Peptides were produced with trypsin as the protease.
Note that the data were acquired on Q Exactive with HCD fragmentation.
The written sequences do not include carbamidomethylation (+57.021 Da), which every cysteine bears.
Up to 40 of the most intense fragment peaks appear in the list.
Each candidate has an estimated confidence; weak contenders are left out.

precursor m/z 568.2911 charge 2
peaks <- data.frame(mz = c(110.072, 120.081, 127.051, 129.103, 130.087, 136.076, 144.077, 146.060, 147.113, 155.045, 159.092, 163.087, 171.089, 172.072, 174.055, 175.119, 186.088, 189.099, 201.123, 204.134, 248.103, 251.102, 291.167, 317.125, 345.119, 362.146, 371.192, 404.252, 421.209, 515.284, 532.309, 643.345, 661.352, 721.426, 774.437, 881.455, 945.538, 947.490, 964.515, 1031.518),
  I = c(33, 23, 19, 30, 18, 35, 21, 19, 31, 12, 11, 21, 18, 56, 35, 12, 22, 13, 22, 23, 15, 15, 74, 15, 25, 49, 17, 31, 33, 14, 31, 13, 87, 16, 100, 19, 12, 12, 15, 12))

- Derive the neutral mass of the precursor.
  The value is 1134.568 Da, the product of (m/z − 1.00728) and 2.

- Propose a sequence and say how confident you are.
  NGW[Trp->Kynurenin]LEQISGK 90%

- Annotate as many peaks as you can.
  129.103 y1-18 | 130.087 y1-17 | 144.077 a2 | 147.113 y1 | 155.045 b2-17 | 159.092 imm(W) | 172.072 b2 | 201.123 IS internal | 204.134 y2 | 248.103 GW[Trp->Kynurenin] internal | 291.167 y3 | 345.119 b3-17 | 362.146 b3 | 371.192 LEQ internal | 404.252 y4 | 515.284 y5-17 | 532.309 y5 | 643.345 y6-18 | 661.352 y6 | 774.437 y7 | 947.490 y8-17 | 964.515 y8

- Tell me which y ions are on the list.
  y1, y2, y3, y4, y5, y6, y7 and y8.

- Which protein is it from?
  Heterochromatin protein 1-binding protein 3 (HP1BP3, Q5ZM33, Gallus gallus), residues 395 to 404; the same sequence is also encoded elsewhere (other genes: 2).